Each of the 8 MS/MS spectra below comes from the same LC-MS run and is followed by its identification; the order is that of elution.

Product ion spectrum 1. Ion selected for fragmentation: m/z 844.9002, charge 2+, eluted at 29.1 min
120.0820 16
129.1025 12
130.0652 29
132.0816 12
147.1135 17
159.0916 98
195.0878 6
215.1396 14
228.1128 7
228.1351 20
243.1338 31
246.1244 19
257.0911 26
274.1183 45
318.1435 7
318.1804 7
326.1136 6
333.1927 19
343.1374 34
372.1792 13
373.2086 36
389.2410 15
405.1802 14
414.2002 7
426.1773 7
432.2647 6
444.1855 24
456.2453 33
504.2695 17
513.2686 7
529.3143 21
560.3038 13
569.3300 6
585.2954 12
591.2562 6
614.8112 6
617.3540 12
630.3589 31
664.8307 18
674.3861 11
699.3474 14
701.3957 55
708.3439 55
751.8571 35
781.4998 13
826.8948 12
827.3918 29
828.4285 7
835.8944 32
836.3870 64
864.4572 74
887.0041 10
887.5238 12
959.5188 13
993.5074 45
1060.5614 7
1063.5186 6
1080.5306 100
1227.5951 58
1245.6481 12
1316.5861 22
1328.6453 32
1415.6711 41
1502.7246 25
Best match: WSSTFSEYATRPEK - 0.99
Labelled peaks:
120.0820 16 immonium F
129.1025 12 y1-H2O
130.0652 29 ?
132.0816 12 ?
147.1135 17 y1
159.0916 98 immonium W
195.0878 6 ?
215.1396 14 ?
228.1128 7 ?
228.1351 20 ?
243.1338 31 ?
246.1244 19 a2
257.0911 26 ?
274.1183 45 b2
318.1435 7 ?
318.1804 7 ?
326.1136 6 ?
333.1927 19 ?
343.1374 34 b3-H2O
372.1792 13 ?
373.2086 36 y3
389.2410 15 ?
405.1802 14 ?
414.2002 7 ?
426.1773 7 ?
432.2647 6 ?
444.1855 24 b4-H2O
456.2453 33 ?
504.2695 17 ?
513.2686 7 ?
529.3143 21 y4
560.3038 13 ?
569.3300 6 ?
585.2954 12 ?
591.2562 6 b5-H2O
614.8112 6 ?
617.3540 12 ?
630.3589 31 y5
664.8307 18 y11++
674.3861 11 ?
699.3474 14 y12-H2O++
701.3957 55 y6
708.3439 55 y12++
751.8571 35 y13++
781.4998 13 ?
826.8948 12 ?
827.3918 29 ?
828.4285 7 ?
835.8944 32 precursor-H2O++
836.3870 64 precursor-NH3++
864.4572 74 y7
887.0041 10 ?
887.5238 12 ?
959.5188 13 ?
993.5074 45 y8
1060.5614 7 ?
1063.5186 6 y9-NH3
1080.5306 100 y9
1227.5951 58 y10
1245.6481 12 ?
1316.5861 22 b11
1328.6453 32 y11
1415.6711 41 y12
1502.7246 25 y13

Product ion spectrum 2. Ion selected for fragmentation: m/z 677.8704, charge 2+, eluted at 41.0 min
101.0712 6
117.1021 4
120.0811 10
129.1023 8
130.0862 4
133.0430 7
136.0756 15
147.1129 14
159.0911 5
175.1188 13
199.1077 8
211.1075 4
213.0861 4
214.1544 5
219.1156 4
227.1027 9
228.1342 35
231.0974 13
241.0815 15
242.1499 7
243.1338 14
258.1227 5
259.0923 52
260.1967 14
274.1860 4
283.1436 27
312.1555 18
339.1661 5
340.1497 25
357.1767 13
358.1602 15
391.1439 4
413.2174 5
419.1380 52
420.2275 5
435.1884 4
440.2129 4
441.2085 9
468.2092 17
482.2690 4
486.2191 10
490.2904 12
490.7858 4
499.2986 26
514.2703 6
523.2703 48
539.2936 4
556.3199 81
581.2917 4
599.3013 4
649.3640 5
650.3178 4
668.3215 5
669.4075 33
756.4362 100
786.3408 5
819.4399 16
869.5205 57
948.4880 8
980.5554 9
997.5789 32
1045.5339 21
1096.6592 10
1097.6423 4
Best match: EEVQLSLGPQVR - 0.99
Labelled peaks:
101.0712 6 immonium Q
117.1021 4 ?
120.0811 10 ?
129.1023 8 ?
130.0862 4 ?
133.0430 7 ?
136.0756 15 ?
147.1129 14 ?
159.0911 5 ?
175.1188 13 y1
199.1077 8 ?
211.1075 4 ?
213.0861 4 ?
214.1544 5 int(QL-CO)
219.1156 4 ?
227.1027 9 ?
228.1342 35 int(VQ)
231.0974 13 a2
241.0815 15 b2-H2O
242.1499 7 int(QL)
243.1338 14 ?
258.1227 5 ?
259.0923 52 b2
260.1967 14 ?
274.1860 4 y2
283.1436 27 ?
312.1555 18 ?
339.1661 5 int(EVQ-H2O)
340.1497 25 b3-H2O
357.1767 13 int(EVQ)
358.1602 15 b3
391.1439 4 ?
413.2174 5 ?
419.1380 52 ?
420.2275 5 ?
435.1884 4 ?
440.2129 4 ?
441.2085 9 ?
468.2092 17 b4-H2O
482.2690 4 y4-NH3
486.2191 10 b4
490.2904 12 y9-H2O++
490.7858 4 ?
499.2986 26 y4
514.2703 6 ?
523.2703 48 ?
539.2936 4 y5-NH3
556.3199 81 y5
581.2917 4 b5-H2O
599.3013 4 b5
649.3640 5 ?
650.3178 4 ?
668.3215 5 b6-H2O
669.4075 33 y6
756.4362 100 y7
786.3408 5 ?
819.4399 16 ?
869.5205 57 y8
948.4880 8 ?
980.5554 9 y9-NH3
997.5789 32 y9
1045.5339 21 ?
1096.6592 10 ?
1097.6423 4 ?

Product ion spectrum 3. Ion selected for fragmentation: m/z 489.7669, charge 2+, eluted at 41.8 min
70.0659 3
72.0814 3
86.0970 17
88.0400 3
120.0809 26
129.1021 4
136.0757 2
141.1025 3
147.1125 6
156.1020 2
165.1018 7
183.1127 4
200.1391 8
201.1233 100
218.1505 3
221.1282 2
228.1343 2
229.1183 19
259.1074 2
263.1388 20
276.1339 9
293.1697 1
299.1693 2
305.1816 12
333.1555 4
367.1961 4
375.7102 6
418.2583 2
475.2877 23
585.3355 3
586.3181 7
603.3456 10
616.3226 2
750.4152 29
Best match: DIFQGISAK - 0.99
Labelled peaks:
70.0659 3 ?
72.0814 3 ?
86.0970 17 immonium L/I
88.0400 3 a1
120.0809 26 immonium F
129.1021 4 y1-H2O
136.0757 2 ?
141.1025 3 ?
147.1125 6 y1
156.1020 2 ?
165.1018 7 ?
183.1127 4 ?
200.1391 8 y2-H2O
201.1233 100 a2
218.1505 3 y2
221.1282 2 ?
228.1343 2 ?
229.1183 19 b2
259.1074 2 ?
263.1388 20 ?
276.1339 9 int(FQ)
293.1697 1 y6-H2O++
299.1693 2 int(QGI)
305.1816 12 y3
333.1555 4 int(FQG)
367.1961 4 y7-NH3++
375.7102 6 y7++
418.2583 2 ?
475.2877 23 y5
585.3355 3 y6-H2O
586.3181 7 y6-NH3
603.3456 10 y6
616.3226 2 ?
750.4152 29 y7

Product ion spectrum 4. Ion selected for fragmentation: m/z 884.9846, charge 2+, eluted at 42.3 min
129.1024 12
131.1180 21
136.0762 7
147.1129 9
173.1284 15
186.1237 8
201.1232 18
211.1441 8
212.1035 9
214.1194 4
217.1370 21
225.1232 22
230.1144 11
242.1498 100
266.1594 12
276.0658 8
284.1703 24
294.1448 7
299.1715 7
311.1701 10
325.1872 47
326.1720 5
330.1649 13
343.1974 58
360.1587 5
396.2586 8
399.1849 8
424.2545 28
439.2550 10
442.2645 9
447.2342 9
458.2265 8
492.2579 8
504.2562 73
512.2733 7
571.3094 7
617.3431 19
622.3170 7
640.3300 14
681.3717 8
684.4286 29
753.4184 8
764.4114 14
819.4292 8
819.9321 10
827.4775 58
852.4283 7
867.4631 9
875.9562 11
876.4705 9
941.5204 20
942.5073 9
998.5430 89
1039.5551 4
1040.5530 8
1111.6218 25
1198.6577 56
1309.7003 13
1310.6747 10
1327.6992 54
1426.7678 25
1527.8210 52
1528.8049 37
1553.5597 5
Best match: IQTVESIGNPLIGYHK - 0.99
Labelled peaks:
129.1024 12 y1-H2O
131.1180 21 ?
136.0762 7 immonium Y
147.1129 9 y1
173.1284 15 int(TV-CO)
186.1237 8 ?
201.1232 18 int(TV)
211.1441 8 int(PL)
212.1035 9 int(NP)
214.1194 4 ?
217.1370 21 ?
225.1232 22 b2-NH3
230.1144 11 int(QT)
242.1498 100 b2
266.1594 12 y2-H2O
276.0658 8 ?
284.1703 24 y2
294.1448 7 ?
299.1715 7 ?
311.1701 10 ?
325.1872 47 b3-H2O
326.1720 5 b3-NH3
330.1649 13 int(TVE)
343.1974 58 b3
360.1587 5 ?
396.2586 8 ?
399.1849 8 ?
424.2545 28 b4-H2O
439.2550 10 ?
442.2645 9 b4
447.2342 9 y3
458.2265 8 int(QTVE)
492.2579 8 ?
504.2562 73 y4
512.2733 7 ?
571.3094 7 b5
617.3431 19 y5
622.3170 7 ?
640.3300 14 b6-H2O
681.3717 8 int(PLIGYH)
684.4286 29 ?
753.4184 8 b7-H2O
764.4114 14 y14++
819.4292 8 y15-H2O++
819.9321 10 y15-NH3++
827.4775 58 y7
852.4283 7 ?
867.4631 9 ?
875.9562 11 ?
876.4705 9 precursor-NH3++
941.5204 20 y8
942.5073 9 ?
998.5430 89 y9
1039.5551 4 ?
1040.5530 8 ?
1111.6218 25 y10
1198.6577 56 y11
1309.7003 13 y12-H2O
1310.6747 10 y12-NH3
1327.6992 54 y12
1426.7678 25 y13
1527.8210 52 y14
1528.8049 37 ?
1553.5597 5 ?

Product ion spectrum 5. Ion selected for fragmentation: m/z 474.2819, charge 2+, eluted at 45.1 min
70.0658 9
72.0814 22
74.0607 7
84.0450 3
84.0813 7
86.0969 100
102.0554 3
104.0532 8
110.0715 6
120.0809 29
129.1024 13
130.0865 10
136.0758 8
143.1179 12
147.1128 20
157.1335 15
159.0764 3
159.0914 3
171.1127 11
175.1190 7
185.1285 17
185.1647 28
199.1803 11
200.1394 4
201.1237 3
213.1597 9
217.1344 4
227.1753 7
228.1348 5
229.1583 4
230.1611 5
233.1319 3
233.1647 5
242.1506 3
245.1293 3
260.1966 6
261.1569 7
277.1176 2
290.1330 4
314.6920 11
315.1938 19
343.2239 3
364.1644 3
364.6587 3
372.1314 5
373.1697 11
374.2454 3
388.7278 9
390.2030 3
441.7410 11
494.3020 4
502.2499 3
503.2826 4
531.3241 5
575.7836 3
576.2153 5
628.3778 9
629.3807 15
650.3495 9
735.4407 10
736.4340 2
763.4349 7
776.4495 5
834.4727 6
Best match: IAIFELNK - 0.99
Labelled peaks:
70.0658 9 ?
72.0814 22 ?
74.0607 7 ?
84.0450 3 immonium E-H2O
84.0813 7 immonium K-NH3
86.0969 100 immonium L/I
102.0554 3 immonium E
104.0532 8 ?
110.0715 6 ?
120.0809 29 immonium F
129.1024 13 y1-H2O
130.0865 10 y1-NH3
136.0758 8 ?
143.1179 12 ?
147.1128 20 y1
157.1335 15 a2
159.0764 3 ?
159.0914 3 ?
171.1127 11 ?
175.1190 7 ?
185.1285 17 b2
185.1647 28 ?
199.1803 11 ?
200.1394 4 ?
201.1237 3 ?
213.1597 9 ?
217.1344 4 ?
227.1753 7 ?
228.1348 5 ?
229.1583 4 ?
230.1611 5 ?
233.1319 3 ?
233.1647 5 ?
242.1506 3 ?
245.1293 3 ?
260.1966 6 ?
261.1569 7 y2
277.1176 2 ?
290.1330 4 ?
314.6920 11 ?
315.1938 19 ?
343.2239 3 ?
364.1644 3 ?
364.6587 3 ?
372.1314 5 ?
373.1697 11 ?
374.2454 3 ?
388.7278 9 ?
390.2030 3 int(IFE)
441.7410 11 ?
494.3020 4 ?
502.2499 3 ?
503.2826 4 y4
531.3241 5 ?
575.7836 3 ?
576.2153 5 ?
628.3778 9 ?
629.3807 15 ?
650.3495 9 y5
735.4407 10 ?
736.4340 2 ?
763.4349 7 y6
776.4495 5 ?
834.4727 6 y7

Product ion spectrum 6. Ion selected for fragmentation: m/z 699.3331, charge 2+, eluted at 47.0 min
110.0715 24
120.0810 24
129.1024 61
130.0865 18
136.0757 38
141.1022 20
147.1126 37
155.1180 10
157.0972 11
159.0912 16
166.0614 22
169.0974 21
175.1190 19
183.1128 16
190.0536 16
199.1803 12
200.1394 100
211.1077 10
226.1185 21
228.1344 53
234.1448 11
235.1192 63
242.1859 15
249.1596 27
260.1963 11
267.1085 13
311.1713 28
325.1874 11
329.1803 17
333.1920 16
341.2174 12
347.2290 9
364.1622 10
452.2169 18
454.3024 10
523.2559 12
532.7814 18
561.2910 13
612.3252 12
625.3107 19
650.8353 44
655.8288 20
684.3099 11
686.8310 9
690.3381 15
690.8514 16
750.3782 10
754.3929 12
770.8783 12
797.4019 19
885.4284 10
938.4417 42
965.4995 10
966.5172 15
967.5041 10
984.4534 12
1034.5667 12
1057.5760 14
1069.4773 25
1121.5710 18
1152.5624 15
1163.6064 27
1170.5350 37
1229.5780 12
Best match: NLTMGMNLASMSK - 0.99
Labelled peaks:
110.0715 24 ?
120.0810 24 ?
129.1024 61 y1-H2O
130.0865 18 y1-NH3
136.0757 38 ?
141.1022 20 ?
147.1126 37 y1
155.1180 10 ?
157.0972 11 ?
159.0912 16 ?
166.0614 22 ?
169.0974 21 ?
175.1190 19 ?
183.1128 16 ?
190.0536 16 ?
199.1803 12 ?
200.1394 100 a2
211.1077 10 b2-NH3
226.1185 21 ?
228.1344 53 b2
234.1448 11 y2
235.1192 63 ?
242.1859 15 ?
249.1596 27 ?
260.1963 11 ?
267.1085 13 ?
311.1713 28 b3-H2O
325.1874 11 ?
329.1803 17 b3
333.1920 16 ?
341.2174 12 ?
347.2290 9 ?
364.1622 10 ?
452.2169 18 y4
454.3024 10 ?
523.2559 12 y5
532.7814 18 ?
561.2910 13 ?
612.3252 12 ?
625.3107 19 ?
650.8353 44 ?
655.8288 20 ?
684.3099 11 ?
686.8310 9 ?
690.3381 15 precursor-H2O++
690.8514 16 ?
750.3782 10 y7
754.3929 12 ?
770.8783 12 ?
797.4019 19 ?
885.4284 10 ?
938.4417 42 y9
965.4995 10 ?
966.5172 15 ?
967.5041 10 ?
984.4534 12 ?
1034.5667 12 ?
1057.5760 14 ?
1069.4773 25 y10
1121.5710 18 ?
1152.5624 15 ?
1163.6064 27 ?
1170.5350 37 y11
1229.5780 12 ?

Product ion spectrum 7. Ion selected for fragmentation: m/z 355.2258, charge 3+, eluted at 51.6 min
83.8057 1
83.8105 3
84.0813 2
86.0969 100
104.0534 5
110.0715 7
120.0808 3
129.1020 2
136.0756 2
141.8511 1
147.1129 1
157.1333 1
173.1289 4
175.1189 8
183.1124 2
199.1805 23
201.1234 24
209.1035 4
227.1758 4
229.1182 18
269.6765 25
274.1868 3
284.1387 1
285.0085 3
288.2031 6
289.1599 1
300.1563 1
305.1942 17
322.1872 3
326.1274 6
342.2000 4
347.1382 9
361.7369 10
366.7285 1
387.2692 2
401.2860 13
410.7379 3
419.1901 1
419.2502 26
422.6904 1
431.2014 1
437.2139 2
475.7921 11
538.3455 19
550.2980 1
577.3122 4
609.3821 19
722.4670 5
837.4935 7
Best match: IIDLAHILR - 0.99
Labelled peaks:
83.8057 1 ?
83.8105 3 ?
84.0813 2 ?
86.0969 100 immonium L/I
104.0534 5 ?
110.0715 7 immonium H
120.0808 3 ?
129.1020 2 ?
136.0756 2 ?
141.8511 1 ?
147.1129 1 ?
157.1333 1 ?
173.1289 4 ?
175.1189 8 y1
183.1124 2 ?
199.1805 23 a2
201.1234 24 int(ID-CO)
209.1035 4 int(AH)
227.1758 4 b2
229.1182 18 int(ID)
269.6765 25 y4++
274.1868 3 ?
284.1387 1 ?
285.0085 3 ?
288.2031 6 y2
289.1599 1 ?
300.1563 1 int(DLA)
305.1942 17 y5++
322.1872 3 int(LAH)
326.1274 6 ?
342.2000 4 b3
347.1382 9 ?
361.7369 10 y6++
366.7285 1 ?
387.2692 2 ?
401.2860 13 y3
410.7379 3 y7-NH3++
419.1901 1 ?
419.2502 26 y7++
422.6904 1 ?
431.2014 1 ?
437.2139 2 int(DLAH)
475.7921 11 y8++
538.3455 19 y4
550.2980 1 ?
577.3122 4 ?
609.3821 19 y5
722.4670 5 y6
837.4935 7 y7

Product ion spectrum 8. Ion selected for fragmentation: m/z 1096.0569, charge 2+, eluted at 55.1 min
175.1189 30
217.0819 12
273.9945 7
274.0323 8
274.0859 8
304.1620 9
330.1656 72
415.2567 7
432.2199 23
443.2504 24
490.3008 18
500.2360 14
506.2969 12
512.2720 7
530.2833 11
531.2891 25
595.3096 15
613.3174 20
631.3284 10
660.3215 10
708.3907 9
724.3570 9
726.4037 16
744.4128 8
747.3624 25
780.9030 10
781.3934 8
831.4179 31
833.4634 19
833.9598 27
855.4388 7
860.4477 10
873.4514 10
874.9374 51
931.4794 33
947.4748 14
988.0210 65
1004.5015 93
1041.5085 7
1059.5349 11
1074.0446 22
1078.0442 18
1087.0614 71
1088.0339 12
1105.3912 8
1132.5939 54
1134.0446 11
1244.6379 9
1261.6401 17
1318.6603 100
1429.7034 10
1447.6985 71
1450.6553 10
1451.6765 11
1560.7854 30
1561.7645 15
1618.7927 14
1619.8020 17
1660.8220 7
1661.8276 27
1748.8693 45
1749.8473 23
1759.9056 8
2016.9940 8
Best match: TDLLSTLEGEKGSLSEVQER - 0.99
Labelled peaks:
175.1189 30 y1
217.0819 12 b2
273.9945 7 ?
274.0323 8 ?
274.0859 8 ?
304.1620 9 y2
330.1656 72 b3
415.2567 7 a4
432.2199 23 y3
443.2504 24 b4
490.3008 18 ?
500.2360 14 ?
506.2969 12 ?
512.2720 7 b5-H2O
530.2833 11 b5
531.2891 25 y4
595.3096 15 ?
613.3174 20 b6-H2O
631.3284 10 b6
660.3215 10 ?
708.3907 9 ?
724.3570 9 y13++
726.4037 16 b7-H2O
744.4128 8 b7
747.3624 25 y6
780.9030 10 y14++
781.3934 8 ?
831.4179 31 y15++
833.4634 19 ?
833.9598 27 ?
855.4388 7 b8-H2O
860.4477 10 y7
873.4514 10 b8
874.9374 51 y16++
931.4794 33 y17++
947.4748 14 y8
988.0210 65 y18++
1004.5015 93 y9
1041.5085 7 b10-H2O
1059.5349 11 ?
1074.0446 22 ?
1078.0442 18 ?
1087.0614 71 precursor-H2O++
1088.0339 12 ?
1105.3912 8 ?
1132.5939 54 y10
1134.0446 11 ?
1244.6379 9 b12
1261.6401 17 y11
1318.6603 100 y12
1429.7034 10 y13-H2O
1447.6985 71 y13
1450.6553 10 ?
1451.6765 11 ?
1560.7854 30 y14
1561.7645 15 ?
1618.7927 14 ?
1619.8020 17 ?
1660.8220 7 b16
1661.8276 27 y15
1748.8693 45 y16
1749.8473 23 ?
1759.9056 8 b17
2016.9940 8 b19

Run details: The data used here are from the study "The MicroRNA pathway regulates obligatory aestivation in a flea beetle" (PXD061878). organism=Psylliodes chrysocephalus. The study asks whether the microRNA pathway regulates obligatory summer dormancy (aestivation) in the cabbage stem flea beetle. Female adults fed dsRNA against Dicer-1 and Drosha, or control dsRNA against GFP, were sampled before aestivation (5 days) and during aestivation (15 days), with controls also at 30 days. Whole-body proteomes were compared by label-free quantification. Recorded for this sample: material: whole body, adult females (pool of 4). For digestion, trypsin was used. Fragment spectra were generated by HCD and measured on Q Exactive.